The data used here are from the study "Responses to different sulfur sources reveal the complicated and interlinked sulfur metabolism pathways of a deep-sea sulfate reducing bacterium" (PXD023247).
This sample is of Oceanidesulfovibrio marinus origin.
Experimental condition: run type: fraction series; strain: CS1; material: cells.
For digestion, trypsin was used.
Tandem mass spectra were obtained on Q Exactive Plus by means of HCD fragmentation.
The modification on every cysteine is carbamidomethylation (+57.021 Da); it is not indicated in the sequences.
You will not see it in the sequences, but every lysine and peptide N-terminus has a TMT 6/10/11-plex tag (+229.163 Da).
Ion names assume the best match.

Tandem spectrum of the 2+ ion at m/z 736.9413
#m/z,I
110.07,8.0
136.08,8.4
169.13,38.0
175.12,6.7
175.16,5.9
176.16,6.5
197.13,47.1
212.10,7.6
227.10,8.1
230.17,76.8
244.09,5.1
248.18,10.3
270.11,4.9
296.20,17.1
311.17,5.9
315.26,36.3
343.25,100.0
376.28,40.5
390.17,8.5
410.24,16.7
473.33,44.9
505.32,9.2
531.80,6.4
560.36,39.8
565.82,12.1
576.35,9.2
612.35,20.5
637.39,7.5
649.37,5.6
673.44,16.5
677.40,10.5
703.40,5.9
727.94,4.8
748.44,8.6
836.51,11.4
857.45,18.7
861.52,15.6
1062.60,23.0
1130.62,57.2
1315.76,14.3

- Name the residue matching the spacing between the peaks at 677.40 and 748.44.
  With a residue mass of 71.04, alanine (A) matches the gap of 71.04.

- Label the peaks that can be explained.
    376.28 y1
  505.32 y2
  576.35 y3
  677.40 y4
  748.44 y5
  861.52 y6
  1130.62 y9
  565.82 y9^2
  343.25 b1
  612.35 b4
  315.26 a1
  270.11 int PGD
  230.17 tag ion

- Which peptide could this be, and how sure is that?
  LPGDLATAEK
Match probability: 99%

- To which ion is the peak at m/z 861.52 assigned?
  Ion y6 is the peak at m/z 861.52: the last 6 residues (LATAEK), charge 1+.

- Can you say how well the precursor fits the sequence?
  We calculate m/z 736.9399, so the error is +1.9 ppm.

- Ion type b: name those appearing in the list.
  b1 and b4.